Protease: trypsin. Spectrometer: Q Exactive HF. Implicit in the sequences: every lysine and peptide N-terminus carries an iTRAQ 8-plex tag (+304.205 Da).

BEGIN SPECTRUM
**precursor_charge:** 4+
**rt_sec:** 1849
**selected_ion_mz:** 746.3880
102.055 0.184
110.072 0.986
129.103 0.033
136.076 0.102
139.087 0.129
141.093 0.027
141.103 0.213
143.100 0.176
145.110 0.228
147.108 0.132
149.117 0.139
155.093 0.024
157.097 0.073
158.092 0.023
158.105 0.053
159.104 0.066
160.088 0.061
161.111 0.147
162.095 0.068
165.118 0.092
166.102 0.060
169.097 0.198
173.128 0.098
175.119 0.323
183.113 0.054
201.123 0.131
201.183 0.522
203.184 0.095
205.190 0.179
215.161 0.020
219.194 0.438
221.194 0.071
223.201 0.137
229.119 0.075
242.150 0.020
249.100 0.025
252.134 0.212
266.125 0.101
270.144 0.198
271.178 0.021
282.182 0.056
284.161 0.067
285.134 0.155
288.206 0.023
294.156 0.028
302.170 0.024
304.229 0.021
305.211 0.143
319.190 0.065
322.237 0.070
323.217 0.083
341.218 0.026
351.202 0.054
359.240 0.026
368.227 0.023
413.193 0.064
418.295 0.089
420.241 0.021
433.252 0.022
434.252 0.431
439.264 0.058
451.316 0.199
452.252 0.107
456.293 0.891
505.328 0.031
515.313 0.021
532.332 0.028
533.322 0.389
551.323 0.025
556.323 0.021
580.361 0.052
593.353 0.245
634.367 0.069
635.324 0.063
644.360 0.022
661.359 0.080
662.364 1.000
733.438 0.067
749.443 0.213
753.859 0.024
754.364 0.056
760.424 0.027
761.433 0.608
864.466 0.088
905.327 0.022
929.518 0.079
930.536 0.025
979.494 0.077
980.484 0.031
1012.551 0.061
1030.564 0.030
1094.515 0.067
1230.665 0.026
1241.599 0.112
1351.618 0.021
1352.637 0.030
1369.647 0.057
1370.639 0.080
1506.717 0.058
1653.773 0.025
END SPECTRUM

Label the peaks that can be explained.
immonium E = 102.055; immonium H = 110.072; internal-GV-CO = 129.103; internal-PA-CO = 141.103; internal-GV = 157.097; y(1)-NH3 = 158.092; internal-PA = 169.097; internal-TV-CO = 173.128; y(1) = 175.119; internal-TV-H2O = 183.113; internal-TV = 201.123; internal-VE = 229.119; internal-PAT-H2O = 252.134; internal-HQ = 266.125; internal-PAT = 270.144; y(2)-NH3 = 271.178; internal-PAL = 282.182; internal-TVT-H2O = 284.161; internal-FH = 285.134; y(2) = 288.206; internal-GVH = 294.156; internal-TVT = 302.170; intact tag = 305.211; y(3) = 359.240; internal-FHQ = 413.193; b(1) = 434.252; y(4)-NH3 = 439.264; y(4) = 456.293; a(2) = 505.328; b(2)-H2O = 515.313; b(2) = 533.322; y(5) = 593.353; a(3) = 634.367; b(3)-H2O = 644.360; b(3) = 662.364; a(4) = 733.438; y(7) = 749.443; y(13)^2 = 753.859; b(4) = 761.433; y(8) = 864.466; b(6) = 929.518; y(9) = 979.494; b(7)-H2O = 1012.551; b(7) = 1030.564; y(10) = 1094.515; b(9) = 1230.665; y(11) = 1241.599; y(12)-H2O = 1351.618; y(12)-NH3 = 1352.637; y(12) = 1369.647; y(12) 13C = 1370.639; y(13) = 1506.717; y(14) = 1653.773

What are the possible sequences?
EVEVPATVTVFHQFDDDGVHPALR, 99%

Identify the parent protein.
Adducin 2 (beta) (A0A3Q1EBH0), residues 386 to 409; number of other genes with the same peptide: 1.

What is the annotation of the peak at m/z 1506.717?
m/z 1506.717: y(13), the last 13 residues (HQFDDDGVHPALR), charge 1+.